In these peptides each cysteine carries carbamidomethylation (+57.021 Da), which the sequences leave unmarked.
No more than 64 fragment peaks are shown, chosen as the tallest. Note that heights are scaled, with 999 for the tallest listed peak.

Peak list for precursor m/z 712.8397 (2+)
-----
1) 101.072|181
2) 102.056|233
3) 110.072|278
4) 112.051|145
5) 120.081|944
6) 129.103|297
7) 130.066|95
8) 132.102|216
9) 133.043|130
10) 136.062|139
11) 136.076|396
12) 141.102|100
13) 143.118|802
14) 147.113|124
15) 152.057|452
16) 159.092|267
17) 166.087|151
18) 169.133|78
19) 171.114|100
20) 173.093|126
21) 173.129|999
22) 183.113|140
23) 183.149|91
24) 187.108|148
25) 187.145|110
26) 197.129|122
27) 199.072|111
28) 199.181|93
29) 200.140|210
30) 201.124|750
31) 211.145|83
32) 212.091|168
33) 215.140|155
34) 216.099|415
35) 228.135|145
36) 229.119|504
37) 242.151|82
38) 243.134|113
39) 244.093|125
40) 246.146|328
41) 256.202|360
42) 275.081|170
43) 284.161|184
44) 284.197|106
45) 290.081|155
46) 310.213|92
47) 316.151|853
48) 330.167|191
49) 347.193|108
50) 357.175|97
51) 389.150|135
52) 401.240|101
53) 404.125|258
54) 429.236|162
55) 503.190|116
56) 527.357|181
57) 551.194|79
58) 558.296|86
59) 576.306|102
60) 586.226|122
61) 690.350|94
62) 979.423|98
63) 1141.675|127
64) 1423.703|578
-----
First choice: SLDLFNCEVTNL, firm, 99%
Theoretical neutral mass: 1423.6653 Da; Error: -0.3 ppm; Backbone bonds with an ion: 9 of 11; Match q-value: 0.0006; Species: Mus musculus; Neutral mass: 1423.665 Da; Residues whose order the peaks leave open: S1-L2, C7-E8
Fragment assignments: 132.102 y1; 246.146 y2; 347.193 y3; 201.124 b2; 316.151 b3; 429.236 b4; 576.306 b5; 690.350 b6; 979.423 b8; 228.135 y2-H2O; 229.119 y2-NH3; 330.167 y3-NH3; 183.113 b2-H2O; 558.296 b5-H2O; 173.129 a2; 401.240 a4; 389.150 int. CEV; 404.125 int. NCE; 503.190 int. NCEV; 551.194 int. FNCE; 102.056 Imm-E; 120.081 Imm-F; 133.043 Imm-C(cam)

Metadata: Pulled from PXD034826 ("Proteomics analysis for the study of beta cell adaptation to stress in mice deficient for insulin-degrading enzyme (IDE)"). Sample from Mus musculus. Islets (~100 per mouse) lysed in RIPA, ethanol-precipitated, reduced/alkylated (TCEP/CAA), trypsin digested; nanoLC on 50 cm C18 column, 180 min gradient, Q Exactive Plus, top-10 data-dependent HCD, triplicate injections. The sample: strain: NOD; material: pancreatic islets. Proteolysis: trypsin. Note that fragments of known charge are reported as if singly charged.